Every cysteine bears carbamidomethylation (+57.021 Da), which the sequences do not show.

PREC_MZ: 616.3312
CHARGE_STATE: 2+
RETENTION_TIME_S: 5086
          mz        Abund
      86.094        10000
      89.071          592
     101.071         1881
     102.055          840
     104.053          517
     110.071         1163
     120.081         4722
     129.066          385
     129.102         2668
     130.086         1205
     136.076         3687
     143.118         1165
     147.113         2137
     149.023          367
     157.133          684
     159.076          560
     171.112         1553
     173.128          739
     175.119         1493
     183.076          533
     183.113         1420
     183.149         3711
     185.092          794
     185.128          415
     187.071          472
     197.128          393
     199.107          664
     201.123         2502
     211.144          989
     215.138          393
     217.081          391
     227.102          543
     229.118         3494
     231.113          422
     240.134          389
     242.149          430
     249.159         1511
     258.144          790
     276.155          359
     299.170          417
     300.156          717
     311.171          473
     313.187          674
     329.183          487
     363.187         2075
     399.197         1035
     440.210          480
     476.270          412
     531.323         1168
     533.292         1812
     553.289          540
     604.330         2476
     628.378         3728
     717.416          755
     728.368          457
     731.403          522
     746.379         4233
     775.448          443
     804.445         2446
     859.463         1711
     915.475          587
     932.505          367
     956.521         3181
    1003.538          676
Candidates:
* LDAQSLAGLSEK 0.99
Molecular formula: C52H90N14O20 | Mass error: +1.8 ppm | Matched intensity: 40% | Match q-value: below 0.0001 | Species: Schistosoma mansoni | Neutral mass: 1230.648 Da
Interpreted peaks: 147.113 -> y1+, 276.155 -> y2+, 363.187 -> y3+, 476.270 -> y4+, 533.292 -> y5+, 604.330 -> y6+, 717.416 -> y7+, 804.445 -> y8+, 932.505 -> y9+, 1003.538 -> y10+, 229.118 -> b2+, 300.156 -> b3+, 129.102 -> y1-H2O+, 130.086 -> y1-NH3+, 258.144 -> y2-H2O+, 915.475 -> y9-NH3+, 201.123 -> a2+, 129.066 -> internal AG, 143.118 -> internal GL-CO, 157.133 -> internal LA-CO, 159.076 -> internal DA-CO, 171.112 -> internal GL, 185.128 -> internal LA, 187.071 -> internal DA, 217.081 -> internal SE, 242.149 -> internal LAG, 311.171 -> internal QSL-H2O, 329.183 -> internal QSL, 101.071 -> imm Q, 102.055 -> imm E

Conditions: The sample material stems from Schistosoma mansoni. Recorded for this sample: material: male head; time: adult, 45 days after mouse infection; sex: male. enzyme=trypsin.